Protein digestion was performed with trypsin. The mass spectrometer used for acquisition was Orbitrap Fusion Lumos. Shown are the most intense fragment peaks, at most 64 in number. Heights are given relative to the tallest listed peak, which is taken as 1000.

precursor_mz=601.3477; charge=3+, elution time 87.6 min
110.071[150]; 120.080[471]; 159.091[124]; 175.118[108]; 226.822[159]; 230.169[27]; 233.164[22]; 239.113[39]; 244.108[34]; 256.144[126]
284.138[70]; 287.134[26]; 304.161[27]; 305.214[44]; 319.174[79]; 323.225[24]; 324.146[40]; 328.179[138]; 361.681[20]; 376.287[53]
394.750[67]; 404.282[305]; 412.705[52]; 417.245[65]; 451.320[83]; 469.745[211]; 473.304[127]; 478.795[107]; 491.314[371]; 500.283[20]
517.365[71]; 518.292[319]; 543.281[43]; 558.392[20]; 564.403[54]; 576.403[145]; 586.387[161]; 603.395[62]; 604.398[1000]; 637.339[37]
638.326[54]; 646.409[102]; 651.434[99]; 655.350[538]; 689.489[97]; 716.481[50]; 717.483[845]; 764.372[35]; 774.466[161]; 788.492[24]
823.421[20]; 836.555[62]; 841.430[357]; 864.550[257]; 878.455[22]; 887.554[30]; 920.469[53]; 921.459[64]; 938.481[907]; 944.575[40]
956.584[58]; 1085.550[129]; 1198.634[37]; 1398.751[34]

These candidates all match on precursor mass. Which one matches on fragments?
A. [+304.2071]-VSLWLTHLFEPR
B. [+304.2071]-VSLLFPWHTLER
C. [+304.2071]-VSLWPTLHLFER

B. The b and y ion matches total 6 for A, 18 for B and 7 for C.

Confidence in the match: firm, 99%
Identified fragments:
604.398 → b3
938.481 → y7
717.483 → b4
655.350 → y5
120.080 → imm. F
491.314 → b2
841.430 → y6
518.292 → y4
404.282 → b1
864.550 → b5
469.745 → y7(2+)
586.387 → b3-H2O
110.071 → imm. H
576.403 → a3
328.179 → y5(2+)
1085.550 → y8
473.304 → b2-H2O
256.144 → internal PW-CO
159.091 → imm. W
175.118 → y1
689.489 → a4
319.174 → y5-H2O(2+)
284.138 → internal PW
417.245 → y3
921.459 → y7-NH3
836.555 → a5
638.326 → y5-NH3
376.287 → a1
920.469 → y7-H2O
412.705 → y6-NH3(2+)
305.214 → tag ion
543.281 → y8(2+)
324.146 → internal WH
239.113 → internal HT
1198.634 → y9
637.339 → y5-H2O
764.372 → internal PWHTLE
1398.751 → y11
304.161 → y2
287.134 → y2-NH3
823.421 → y6-H2O
500.283 → y4-H2O
Looks chimeric with: [+304.2071]-VIEAGLGWGFLPAHSIK[+304.2071], charge 4, m/z 601.61; its peaks: y1 451.320, b2 517.365, y2 564.403, b3 646.409, y3 651.434, b5 774.466, y4 788.492, b6 887.554, b7 944.575, y6 956.584